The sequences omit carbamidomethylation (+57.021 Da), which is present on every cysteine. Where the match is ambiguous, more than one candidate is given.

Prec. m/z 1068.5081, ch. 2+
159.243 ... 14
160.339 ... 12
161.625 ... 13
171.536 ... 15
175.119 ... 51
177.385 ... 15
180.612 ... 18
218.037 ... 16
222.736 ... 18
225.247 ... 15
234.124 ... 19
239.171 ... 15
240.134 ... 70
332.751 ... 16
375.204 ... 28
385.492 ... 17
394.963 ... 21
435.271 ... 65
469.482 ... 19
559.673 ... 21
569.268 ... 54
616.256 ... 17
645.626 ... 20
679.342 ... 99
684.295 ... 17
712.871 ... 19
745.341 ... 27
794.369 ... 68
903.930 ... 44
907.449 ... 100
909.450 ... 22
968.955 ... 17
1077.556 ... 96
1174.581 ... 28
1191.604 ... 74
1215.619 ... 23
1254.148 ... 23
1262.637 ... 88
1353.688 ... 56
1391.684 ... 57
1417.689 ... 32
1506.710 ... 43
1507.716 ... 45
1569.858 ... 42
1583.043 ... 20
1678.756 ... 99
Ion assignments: 175.119 (y1 +R); 435.271 (y3 +FL); 679.342 (y5 +ED); 794.369 (y6 +D); 907.449 (y7 +I); 1077.556 (y9 +GI); 1191.604 (y10 +N); 1262.637 (y11 +A); 1391.684 (y12 +E); 1506.710 (y13 +D); 1678.756 (y15 +GD); 903.930 (y16++ +K); 745.341 (b7); 1174.581 (y10-NH3); 1507.716 (y13 13C)
Call: LSEKGDDEANGIIDEDFLR
Confidence in the match: 0.99
Modifications: none
Calculated mass: 2135.0019 Da
Mass error: -0.1 ppm
Matched intensity: 58%
Bond coverage: 12 of 18
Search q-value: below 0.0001
Source protein: Lysine--tRNA ligase (lysS, A5FIL3)
Protein's organism: Flavobacterium johnsoniae
Measured neutral mass: 2135.002 Da
Residues whose order the peaks leave open: L1-E3, G5-D6, G11-I12, E15-D16, F17-L18

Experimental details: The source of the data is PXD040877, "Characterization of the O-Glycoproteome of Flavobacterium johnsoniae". Material from Flavobacterium johnsoniae UW101 was analysed. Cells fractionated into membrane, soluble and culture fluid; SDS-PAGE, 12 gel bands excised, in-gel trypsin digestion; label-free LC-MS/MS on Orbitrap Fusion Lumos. Recorded for this sample: strain: UW101; extract: SDS-PAGE gel bands, trypsin digest. Peptides were generated by digestion with trypsin. Data were collected on Orbitrap Fusion Lumos.